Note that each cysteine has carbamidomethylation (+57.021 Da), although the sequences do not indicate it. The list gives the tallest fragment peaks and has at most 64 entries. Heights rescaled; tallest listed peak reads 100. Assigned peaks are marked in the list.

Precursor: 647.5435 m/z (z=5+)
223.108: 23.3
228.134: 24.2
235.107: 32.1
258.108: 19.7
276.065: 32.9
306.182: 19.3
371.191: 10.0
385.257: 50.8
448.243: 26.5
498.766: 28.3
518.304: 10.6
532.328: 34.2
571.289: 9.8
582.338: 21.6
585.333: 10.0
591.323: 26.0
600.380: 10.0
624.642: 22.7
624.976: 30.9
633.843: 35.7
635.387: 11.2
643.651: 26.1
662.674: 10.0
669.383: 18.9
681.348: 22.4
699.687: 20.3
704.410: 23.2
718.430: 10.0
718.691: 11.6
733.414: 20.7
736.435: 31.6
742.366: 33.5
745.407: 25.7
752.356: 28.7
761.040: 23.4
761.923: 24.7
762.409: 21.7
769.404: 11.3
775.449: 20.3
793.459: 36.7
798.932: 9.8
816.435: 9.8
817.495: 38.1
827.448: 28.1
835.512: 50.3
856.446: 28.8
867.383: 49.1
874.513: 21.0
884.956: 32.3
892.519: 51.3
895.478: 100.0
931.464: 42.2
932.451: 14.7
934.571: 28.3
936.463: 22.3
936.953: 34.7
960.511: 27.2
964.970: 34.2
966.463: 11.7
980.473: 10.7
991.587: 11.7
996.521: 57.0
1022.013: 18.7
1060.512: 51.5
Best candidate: not identified

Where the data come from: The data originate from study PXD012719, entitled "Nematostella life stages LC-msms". Species sampled: Nematostella vectensis. The study compares proteomes, especially toxin abundances, across life stages of the sea anemone Nematostella vectensis. Unfertilized eggs (4 replicates) were re-run separately from other stages to avoid carry-over of abundant adult toxins, and one adult female sample was re-run for comparability with the earlier dataset. Proteins were digested with trypsin. These are HCD spectra acquired on Q Exactive.